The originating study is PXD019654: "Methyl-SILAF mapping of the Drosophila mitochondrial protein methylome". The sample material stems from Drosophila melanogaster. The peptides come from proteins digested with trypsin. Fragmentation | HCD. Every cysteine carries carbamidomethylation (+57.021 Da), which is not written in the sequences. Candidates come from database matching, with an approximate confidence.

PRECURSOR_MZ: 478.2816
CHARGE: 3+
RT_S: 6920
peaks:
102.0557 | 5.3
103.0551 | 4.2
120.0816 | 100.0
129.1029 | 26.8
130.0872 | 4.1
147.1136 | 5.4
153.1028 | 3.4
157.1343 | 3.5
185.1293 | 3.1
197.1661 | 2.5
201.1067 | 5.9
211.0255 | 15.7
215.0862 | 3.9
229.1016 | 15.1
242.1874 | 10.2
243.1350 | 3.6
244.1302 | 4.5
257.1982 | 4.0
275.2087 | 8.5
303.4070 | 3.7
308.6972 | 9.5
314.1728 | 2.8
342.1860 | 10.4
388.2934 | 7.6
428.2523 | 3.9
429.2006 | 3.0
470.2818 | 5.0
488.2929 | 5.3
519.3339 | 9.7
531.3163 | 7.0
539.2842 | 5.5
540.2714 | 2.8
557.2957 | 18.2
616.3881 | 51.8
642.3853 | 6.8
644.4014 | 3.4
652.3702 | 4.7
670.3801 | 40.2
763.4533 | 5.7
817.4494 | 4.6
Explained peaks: 147.1136 y1; 275.2087 y2; 388.2934 y3; 519.3339 y4; 616.3881 y5; 308.6972 y5++; 763.4533 y6; 244.1302 b2; 428.2523 b4; 557.2957 b5; 670.3801 b6; 817.4494 b7; 129.1029 y1-H2O; 130.0872 y1-NH3; 257.1982 y2-H2O; 539.2842 b5-H2O; 540.2714 b5-NH3; 652.3702 b6-H2O; 642.3853 a6; 157.1343 int AL-CO; 185.1293 int AL; 201.1067 int PM-CO; 229.1016 int PM; 242.1874 int LK; 243.1350 int LE; 314.1728 int ALE; 342.1860 int PML; 429.2006 int DALE; 470.2818 int PMLK; 102.0557 imm. E; 120.0816 imm. F
Putative IDs:
1) KDALELFPMLKK [0.99]
Theoretical neutral mass: 1431.8160 Da | Backbone bonds with an ion: 9 of 11 | Observed mass: 1431.823 Da